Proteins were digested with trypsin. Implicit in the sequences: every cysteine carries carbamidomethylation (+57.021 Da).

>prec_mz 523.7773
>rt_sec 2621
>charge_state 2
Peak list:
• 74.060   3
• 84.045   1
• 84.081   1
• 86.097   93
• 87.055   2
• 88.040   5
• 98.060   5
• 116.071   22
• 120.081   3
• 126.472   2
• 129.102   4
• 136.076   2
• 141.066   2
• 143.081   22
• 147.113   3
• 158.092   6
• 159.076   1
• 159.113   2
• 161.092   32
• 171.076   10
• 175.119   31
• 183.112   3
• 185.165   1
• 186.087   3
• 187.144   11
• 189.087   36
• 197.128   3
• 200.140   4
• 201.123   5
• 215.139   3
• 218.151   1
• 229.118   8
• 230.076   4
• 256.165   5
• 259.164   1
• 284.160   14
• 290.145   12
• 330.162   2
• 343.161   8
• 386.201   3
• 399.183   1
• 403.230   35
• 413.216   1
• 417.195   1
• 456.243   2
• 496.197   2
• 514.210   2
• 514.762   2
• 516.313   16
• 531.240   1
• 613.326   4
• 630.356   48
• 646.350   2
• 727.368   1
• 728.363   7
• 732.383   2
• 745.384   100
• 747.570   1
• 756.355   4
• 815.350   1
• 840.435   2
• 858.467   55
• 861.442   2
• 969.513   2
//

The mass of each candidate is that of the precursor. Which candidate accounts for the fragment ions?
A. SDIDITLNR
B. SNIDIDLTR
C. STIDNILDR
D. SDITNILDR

Choice C (STIDNILDR). b and y ions that find a matching peak: 1 for A, 2 for B, 10 for C and 7 for D.

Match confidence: very high
Labelled peaks:
imm T	74.060
imm L/I	86.097
imm N	87.055
imm D	88.040
y1-17	158.092
a2	161.092
b2-18	171.076
y1	175.119
int TI-28	187.144
b2	189.087
int TI-18	197.128
int ID-28	201.123
int TI	215.139
int ID	229.118
int DN	230.076
b3-18	284.160
y2	290.145
int IDN	343.161
y3-17	386.201
b4-18	399.183
y3	403.230
b4	417.195
int IDNI	456.243
b5-17	514.210
y4	516.313
b5	531.240
y5-17	613.326
y5	630.356
y6-18	727.368
y6-17	728.363
y6	745.384
y7	858.467